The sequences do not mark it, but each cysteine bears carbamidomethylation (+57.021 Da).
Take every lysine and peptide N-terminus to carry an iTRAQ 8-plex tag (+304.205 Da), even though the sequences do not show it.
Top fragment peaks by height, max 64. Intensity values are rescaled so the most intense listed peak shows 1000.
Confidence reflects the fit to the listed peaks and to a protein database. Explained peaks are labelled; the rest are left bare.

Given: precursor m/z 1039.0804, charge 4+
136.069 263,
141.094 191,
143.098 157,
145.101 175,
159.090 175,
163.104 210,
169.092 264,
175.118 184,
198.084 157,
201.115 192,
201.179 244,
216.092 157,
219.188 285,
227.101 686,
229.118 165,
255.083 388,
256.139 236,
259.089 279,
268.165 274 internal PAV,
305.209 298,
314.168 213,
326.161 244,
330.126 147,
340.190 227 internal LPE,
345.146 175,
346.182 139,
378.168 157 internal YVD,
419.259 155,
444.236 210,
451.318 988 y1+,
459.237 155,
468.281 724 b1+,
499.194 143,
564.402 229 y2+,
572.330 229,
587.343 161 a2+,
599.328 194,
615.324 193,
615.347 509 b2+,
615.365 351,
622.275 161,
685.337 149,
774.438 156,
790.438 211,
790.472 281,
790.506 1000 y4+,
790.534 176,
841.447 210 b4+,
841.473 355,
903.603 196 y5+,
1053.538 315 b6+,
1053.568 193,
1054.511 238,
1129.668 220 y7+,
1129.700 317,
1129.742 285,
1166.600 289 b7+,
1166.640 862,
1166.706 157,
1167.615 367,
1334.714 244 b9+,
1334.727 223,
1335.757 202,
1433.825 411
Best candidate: YFPEPDLPAVILSQEYVDDIQSSLPELPEIK
How sure: 90%
Molecular formula: C178[13C]14H298N40[15N]2O59; Precursor mass error: +21.8 ppm; Bond coverage: 11 of 30; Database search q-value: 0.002; Protein's organism: Arachis hypogaea; Stretches of unproven order: P3-E4, P5-D6, P8-A9, V10-L24, P25-E26, P28-E29

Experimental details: The analysed material came from Arachis hypogaea. Cleavage enzyme: trypsin. The instrument in this experiment was TripleTOF 5600.